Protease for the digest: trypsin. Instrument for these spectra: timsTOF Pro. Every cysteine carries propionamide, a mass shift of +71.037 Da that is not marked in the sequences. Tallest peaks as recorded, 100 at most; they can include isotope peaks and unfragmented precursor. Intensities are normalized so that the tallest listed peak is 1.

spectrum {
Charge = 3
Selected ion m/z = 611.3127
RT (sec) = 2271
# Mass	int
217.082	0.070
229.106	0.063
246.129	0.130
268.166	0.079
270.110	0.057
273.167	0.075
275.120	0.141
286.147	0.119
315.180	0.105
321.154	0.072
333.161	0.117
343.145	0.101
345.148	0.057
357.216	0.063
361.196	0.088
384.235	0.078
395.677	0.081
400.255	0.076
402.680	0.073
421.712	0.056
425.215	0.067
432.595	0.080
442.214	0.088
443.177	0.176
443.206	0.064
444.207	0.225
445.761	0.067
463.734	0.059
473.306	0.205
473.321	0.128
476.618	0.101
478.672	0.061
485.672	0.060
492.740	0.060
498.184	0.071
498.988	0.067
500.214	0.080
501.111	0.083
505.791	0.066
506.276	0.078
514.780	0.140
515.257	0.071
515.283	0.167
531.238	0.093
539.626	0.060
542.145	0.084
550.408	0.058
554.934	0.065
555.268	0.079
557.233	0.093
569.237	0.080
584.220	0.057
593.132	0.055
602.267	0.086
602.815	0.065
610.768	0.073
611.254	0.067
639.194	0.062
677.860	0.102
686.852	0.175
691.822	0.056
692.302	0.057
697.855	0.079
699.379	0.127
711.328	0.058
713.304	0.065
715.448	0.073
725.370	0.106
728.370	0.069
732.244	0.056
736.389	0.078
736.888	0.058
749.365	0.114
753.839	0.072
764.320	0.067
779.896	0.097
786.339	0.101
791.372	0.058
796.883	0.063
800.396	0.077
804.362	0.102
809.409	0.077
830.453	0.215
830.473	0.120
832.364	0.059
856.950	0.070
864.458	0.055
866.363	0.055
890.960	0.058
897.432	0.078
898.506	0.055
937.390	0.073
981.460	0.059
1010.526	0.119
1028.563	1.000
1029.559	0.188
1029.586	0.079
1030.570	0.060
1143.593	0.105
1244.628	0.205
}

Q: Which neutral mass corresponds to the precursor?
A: Subtract 1.00728 from the m/z and multiply the result by 3: 1830.916 Da.

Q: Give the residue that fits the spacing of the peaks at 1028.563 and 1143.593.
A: Gap: 115.030 | Match: aspartate (D) | Residue mass: 115.027

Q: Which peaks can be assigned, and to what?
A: 473.306 [y4], 715.448 [y6 +EI], 830.453 [y7 +D], 1028.563 [y9 +PT], 514.780 [y9^2], 1143.593 [y10 +D], 1244.628 [y11 +T], 686.852 [y12^2 +Q], 736.389 [y13^2 +V], 779.896 [y14^2 +S], 804.362 [b7], 506.276 [y9-17^2], 343.145 [b3-18], 442.214 [b4-18], 786.339 [b7-18], 246.129 [a2], 333.161 [a3], 443.177 [int. PTDE], 444.207 [int. VQTD], 515.283 [y9^2 M+1], 736.888 [y13^2 M+1], 1029.559 [y9 M+1], 1030.570 [y9 M+2]

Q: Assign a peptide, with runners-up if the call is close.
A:
1. CVSVQTDPTDEIPTKK (0.99)

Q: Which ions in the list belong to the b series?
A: b7.

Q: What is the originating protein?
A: Protein SON (SON, P18583), residues 92 to 107.